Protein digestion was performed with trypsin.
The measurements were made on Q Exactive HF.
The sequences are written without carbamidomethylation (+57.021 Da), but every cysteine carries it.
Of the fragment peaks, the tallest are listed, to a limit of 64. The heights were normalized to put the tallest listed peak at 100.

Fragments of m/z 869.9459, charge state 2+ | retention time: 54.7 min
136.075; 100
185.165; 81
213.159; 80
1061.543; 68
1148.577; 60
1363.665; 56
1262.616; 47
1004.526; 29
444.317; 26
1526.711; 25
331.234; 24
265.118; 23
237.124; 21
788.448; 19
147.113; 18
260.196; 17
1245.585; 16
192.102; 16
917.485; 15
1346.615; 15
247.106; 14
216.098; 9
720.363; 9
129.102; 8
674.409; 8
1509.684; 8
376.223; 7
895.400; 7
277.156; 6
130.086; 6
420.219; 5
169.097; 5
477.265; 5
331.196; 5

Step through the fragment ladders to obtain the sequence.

The precursor appears at m/z 869.9459 with charge 2+; its neutral mass is 1737.877 Da.

The y ladder begins at 19.018 (water plus a proton) and is read from the C-terminus:
y1 147.113: +128.095 = K
y2 260.196: +113.083 = L/I
y3 331.234: +71.038 = A
y4 444.317: +113.083 = L/I
y6 674.409: +230.092 = a gap (could be E + T, or M + V, in either order)
y7 788.448: +114.039 = N
y8 917.485: +129.037 = E
y9 1004.526: +87.041 = S
y10 1061.543: +57.017 = G
y11 1148.577: +87.034 = S
y12 1262.616: +114.039 = N
y13 1363.665: +101.049 = T
y14 1526.711: +163.046 = Y
Subtracting the last y ion from MH+: 212.17 = residues left unassigned

For the b series, read from the N-terminus and start from a proton (1.007):
b2 213.159: +212.152 = a gap (could be L/I + V, in either order)
b3 376.223: +163.064 = Y
b4 477.265: +101.042 = T

What the steps support is <gap 212.152>YTNSGSEN<gap 230.092>LALK; they leave the rest open. Read L as L or I.

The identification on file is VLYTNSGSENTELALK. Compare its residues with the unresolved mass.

VL accounts for the 212.152 gap (calc. 212.152).
TE accounts for the 230.092 gap (calc. 230.090).
The peptide's calculated mass is 1737.878 Da.

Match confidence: near certain, 99%
Labelled peaks: 147.113 -> y1, 260.196 -> y2, 331.234 -> y3, 444.317 -> y4, 674.409 -> y6, 788.448 -> y7, 917.485 -> y8, 1004.526 -> y9, 1061.543 -> y10, 1148.577 -> y11, 1262.616 -> y12, 1363.665 -> y13, 1526.711 -> y14, 213.159 -> b2, 376.223 -> b3, 477.265 -> b4, 129.102 -> y1-H2O, 130.086 -> y1-NH3, 1245.585 -> y12-NH3, 1509.684 -> y14-NH3, 185.165 -> a2, 216.098 -> int. TN, 237.124 -> int. YT-CO, 247.106 -> int. YT-H2O, 265.118 -> int. YT, 277.156 -> int. LY, 136.075 -> Imm-Y